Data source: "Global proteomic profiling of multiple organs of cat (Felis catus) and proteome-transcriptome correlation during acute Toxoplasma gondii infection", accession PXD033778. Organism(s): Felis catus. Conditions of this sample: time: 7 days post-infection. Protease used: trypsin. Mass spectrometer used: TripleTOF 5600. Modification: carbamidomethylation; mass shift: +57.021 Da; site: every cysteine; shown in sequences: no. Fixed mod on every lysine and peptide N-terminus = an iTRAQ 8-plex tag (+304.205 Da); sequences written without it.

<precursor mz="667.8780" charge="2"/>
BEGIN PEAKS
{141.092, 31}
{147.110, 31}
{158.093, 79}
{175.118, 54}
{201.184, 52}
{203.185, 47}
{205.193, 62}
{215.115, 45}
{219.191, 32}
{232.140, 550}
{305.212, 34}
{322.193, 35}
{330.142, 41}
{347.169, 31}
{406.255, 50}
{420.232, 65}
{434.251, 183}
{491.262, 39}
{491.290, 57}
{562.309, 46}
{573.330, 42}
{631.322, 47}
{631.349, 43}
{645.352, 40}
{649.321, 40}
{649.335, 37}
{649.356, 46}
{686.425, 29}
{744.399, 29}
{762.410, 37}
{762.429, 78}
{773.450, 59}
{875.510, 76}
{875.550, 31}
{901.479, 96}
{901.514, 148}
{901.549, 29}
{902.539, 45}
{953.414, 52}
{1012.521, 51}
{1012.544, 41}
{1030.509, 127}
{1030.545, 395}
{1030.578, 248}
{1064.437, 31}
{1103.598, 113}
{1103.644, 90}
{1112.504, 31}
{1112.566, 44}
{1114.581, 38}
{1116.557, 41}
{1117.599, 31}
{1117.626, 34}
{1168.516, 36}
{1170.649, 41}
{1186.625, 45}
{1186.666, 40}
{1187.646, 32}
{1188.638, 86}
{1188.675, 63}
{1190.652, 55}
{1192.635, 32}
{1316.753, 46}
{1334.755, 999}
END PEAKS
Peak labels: y1 at 175.118, y2 at 232.140, y3 at 347.169, y5 at 573.330, y6 at 686.425, y7 at 773.450, y9 at 901.514, b1 at 434.251, b3 at 562.309, b4 at 649.356, b5 at 762.429, b6 at 875.510, b8 at 1103.644, y1-NH3 at 158.093, y2-NH3 at 215.115, y3-NH3 at 330.142, a1 at 406.255, precursor at 1334.755, cleaved tag at 305.212
Ranking:
* EGASILLDGR (secure, 99%)
Mods: only the fixed ones | Formula: C50[13C]7H99N16[15N]O19 | Explained intensity: 50% | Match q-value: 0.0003 | Protein's organism: Felis catus | Order taken from the database: G2-A3